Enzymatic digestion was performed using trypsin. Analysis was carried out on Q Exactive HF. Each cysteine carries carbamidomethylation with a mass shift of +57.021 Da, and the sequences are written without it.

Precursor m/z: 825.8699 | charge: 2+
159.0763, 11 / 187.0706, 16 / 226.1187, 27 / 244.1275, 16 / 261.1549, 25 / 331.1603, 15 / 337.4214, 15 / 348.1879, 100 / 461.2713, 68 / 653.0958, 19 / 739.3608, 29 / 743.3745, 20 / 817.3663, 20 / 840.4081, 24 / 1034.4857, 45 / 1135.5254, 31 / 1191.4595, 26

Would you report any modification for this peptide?
Nope.

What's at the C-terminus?
K, that is, lysine.

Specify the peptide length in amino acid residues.
Peptide length = 16 residues.

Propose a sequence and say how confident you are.
GESGGQTGHTYDISNK
Match confidence: very strong, 99%

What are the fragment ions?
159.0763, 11 [a2] / 187.0706, 16 [b2] / 226.1187, 27 [unassigned] / 244.1275, 16 [y2-NH3] / 261.1549, 25 [y2] / 331.1603, 15 [y3-NH3] / 337.4214, 15 [unassigned] / 348.1879, 100 [y3] / 461.2713, 68 [y4] / 653.0958, 19 [unassigned] / 739.3608, 29 [y6] / 743.3745, 20 [unassigned] / 817.3663, 20 [unassigned] / 840.4081, 24 [y7] / 1034.4857, 45 [y9] / 1135.5254, 31 [y10] / 1191.4595, 26 [unassigned]

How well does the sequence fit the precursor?
The computed m/z is 825.8713; the error is therefore -1.8 ppm.

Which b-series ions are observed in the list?
b2.

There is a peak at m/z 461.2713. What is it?
It is y4 at m/z 461.2713: the last 4 residues (ISNK), charge 1+.